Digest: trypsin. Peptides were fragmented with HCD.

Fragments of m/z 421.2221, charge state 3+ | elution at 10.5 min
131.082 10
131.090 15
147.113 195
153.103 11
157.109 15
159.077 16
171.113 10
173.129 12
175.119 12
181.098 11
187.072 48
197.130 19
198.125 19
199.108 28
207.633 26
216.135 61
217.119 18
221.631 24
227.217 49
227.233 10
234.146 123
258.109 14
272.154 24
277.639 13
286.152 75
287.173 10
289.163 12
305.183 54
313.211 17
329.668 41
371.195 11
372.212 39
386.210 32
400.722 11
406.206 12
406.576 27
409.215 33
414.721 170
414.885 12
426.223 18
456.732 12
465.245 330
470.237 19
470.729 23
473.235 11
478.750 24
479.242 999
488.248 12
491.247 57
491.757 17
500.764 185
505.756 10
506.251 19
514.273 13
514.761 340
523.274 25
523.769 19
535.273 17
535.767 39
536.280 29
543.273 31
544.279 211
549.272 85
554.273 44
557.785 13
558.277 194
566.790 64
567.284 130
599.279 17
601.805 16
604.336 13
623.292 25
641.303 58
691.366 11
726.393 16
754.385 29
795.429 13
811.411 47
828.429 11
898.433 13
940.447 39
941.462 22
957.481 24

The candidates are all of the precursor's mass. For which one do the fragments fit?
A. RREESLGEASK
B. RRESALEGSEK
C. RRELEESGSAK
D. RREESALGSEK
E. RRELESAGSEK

Option: A; peptide: RREESLGEASK. How many b and y ions does each candidate match? 18 for A, 5 for B, 8 for C, 9 for D and 7 for E.

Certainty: confident, 99%
Assignments: 147.113 is y1; 234.146 is y2; 305.183 is y3; 491.247 is y5; 604.336 is y6; 691.366 is y7; 313.211 is b2; 157.109 is b2^2+; 221.631 is b3^2+; 286.152 is b4^2+; 329.668 is b5^2+; 386.210 is b6^2+; 828.429 is b7; 414.721 is b7^2+; 957.481 is b8; 479.242 is b8^2+; 514.761 is b9^2+; 558.277 is b10^2+; 216.135 is y2-H2O; 217.119 is y2-NH3; 287.173 is y3-H2O; 473.235 is y5-H2O; 544.279 is y10-H2O^2+; 554.273 is b4-NH3; 277.639 is b4-NH3^2+; 641.303 is b5-NH3; 754.385 is b6-NH3; 811.411 is b7-NH3; 406.206 is b7-NH3^2+; 940.447 is b8-NH3; 470.237 is b8-H2O^2+; 470.729 is b8-NH3^2+; 505.756 is b9-H2O^2+; 506.251 is b9-NH3^2+; 549.272 is b10-H2O^2+; 131.082 is internal AS-CO; 159.077 is internal AS; 171.113 is internal LG; 187.072 is internal GE; 258.109 is internal GEA; 371.195 is internal LGEA